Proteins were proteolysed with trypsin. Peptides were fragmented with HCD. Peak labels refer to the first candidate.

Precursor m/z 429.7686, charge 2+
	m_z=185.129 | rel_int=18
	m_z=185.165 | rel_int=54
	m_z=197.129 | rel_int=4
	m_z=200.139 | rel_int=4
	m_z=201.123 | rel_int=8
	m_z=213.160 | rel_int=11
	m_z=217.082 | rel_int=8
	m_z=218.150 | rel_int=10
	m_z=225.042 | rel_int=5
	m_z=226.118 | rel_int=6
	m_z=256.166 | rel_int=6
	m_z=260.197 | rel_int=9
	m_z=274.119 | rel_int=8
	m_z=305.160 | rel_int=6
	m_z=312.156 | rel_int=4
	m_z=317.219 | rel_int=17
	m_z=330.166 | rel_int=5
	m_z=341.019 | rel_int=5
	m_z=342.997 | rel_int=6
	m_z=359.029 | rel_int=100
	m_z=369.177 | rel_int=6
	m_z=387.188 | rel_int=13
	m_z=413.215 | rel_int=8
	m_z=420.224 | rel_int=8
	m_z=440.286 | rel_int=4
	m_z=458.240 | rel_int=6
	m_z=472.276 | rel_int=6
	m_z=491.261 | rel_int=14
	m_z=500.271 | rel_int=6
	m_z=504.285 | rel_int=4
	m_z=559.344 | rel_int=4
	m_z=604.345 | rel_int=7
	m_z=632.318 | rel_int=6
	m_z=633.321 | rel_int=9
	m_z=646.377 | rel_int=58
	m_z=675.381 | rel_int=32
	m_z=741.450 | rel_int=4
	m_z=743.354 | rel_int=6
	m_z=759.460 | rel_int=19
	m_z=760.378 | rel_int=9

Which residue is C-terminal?
K, lysine.

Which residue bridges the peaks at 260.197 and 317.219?
Spacing 57.022 -> glycine (G), residue mass 57.021.

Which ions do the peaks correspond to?
a2+ (185.165); b2+ (213.160); y2+ (260.197); LSE-H2O internal (312.156); y3+ (317.219); LSE internal (330.166); SELG internal (387.188); y5+ (559.344); y6+ (646.377); y7-H2O+ (741.450); y7+ (759.460)

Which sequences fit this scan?
VLSELGLK (prob. 99%)

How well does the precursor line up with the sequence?
+0.5 ppm, based on a calculated m/z of 429.7684.